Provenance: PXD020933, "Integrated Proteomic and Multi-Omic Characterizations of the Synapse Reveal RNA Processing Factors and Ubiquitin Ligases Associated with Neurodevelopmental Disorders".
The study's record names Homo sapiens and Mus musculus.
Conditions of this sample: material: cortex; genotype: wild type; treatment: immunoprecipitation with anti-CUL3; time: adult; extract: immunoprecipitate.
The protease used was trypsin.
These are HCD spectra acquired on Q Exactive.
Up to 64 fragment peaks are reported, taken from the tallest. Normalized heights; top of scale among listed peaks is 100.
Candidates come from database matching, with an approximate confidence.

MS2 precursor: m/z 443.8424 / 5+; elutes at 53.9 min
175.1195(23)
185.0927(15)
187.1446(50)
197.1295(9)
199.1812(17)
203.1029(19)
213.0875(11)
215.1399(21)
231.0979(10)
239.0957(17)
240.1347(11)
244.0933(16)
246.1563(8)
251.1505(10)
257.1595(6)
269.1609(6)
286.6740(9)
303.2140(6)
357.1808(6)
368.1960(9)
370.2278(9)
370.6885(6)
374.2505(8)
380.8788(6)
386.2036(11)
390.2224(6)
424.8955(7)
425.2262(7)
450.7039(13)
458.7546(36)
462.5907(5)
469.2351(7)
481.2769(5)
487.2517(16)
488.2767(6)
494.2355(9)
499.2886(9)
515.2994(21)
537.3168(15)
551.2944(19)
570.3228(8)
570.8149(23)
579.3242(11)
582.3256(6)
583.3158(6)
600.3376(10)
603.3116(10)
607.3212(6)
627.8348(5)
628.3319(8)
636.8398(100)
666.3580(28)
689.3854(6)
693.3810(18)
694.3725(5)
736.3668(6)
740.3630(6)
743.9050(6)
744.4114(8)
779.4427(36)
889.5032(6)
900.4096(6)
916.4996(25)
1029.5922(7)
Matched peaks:
- y1, 175.1195
- y2, 303.2140
- y3, 374.2505
- y4, 537.3168
- y4^2, 269.1609
- y5, 666.3580
- y6, 779.4427
- y6^2, 390.2224
- y7, 916.4996
- y7^2, 458.7546
- y8, 1029.5922
- y8^2, 515.2994
- y9^2, 579.3242
- y10^2, 636.8398
- y10^3, 424.8955
- y11^2, 693.3810
- y11^3, 462.5907
- y12^2, 743.9050
- b2, 231.0979
- b4, 487.2517
- b5, 600.3376
- y9-18^2, 570.3228
- y9-17^2, 570.8149
- y10-18^2, 627.8348
- y10-17^2, 628.3319
- b2-18, 213.0875
- b5-18, 582.3256
- b5-17, 583.3158
- a2, 203.1029
- int(TI-28), 187.1446
- int(TI-18), 197.1295
- int(TI), 215.1399
- int(DQ), 244.0933
- int(LH), 251.1505
- int(KQ), 257.1595
- int(EKQ-18), 368.1960
- int(EKQ), 386.2036
- int(DQLH), 494.2355
- int(EKQL), 499.2886
- y10^3+i, 425.2262
- y12^2+i, 744.4114
Sequences that fit:
#1 TEKQLETIDQLHLEYAKR (confidence 99%)
PTMs: none
Elemental formula: C97H159N27O32
Monoisotopic mass: 2214.1644 Da
Precursor error: +5.0 ppm
Protein match: Alpha-actinin-4 (Actn4, P57780)
Organism: Mus musculus
Order not fixed by the main ion series: T1-E2, K3-Q4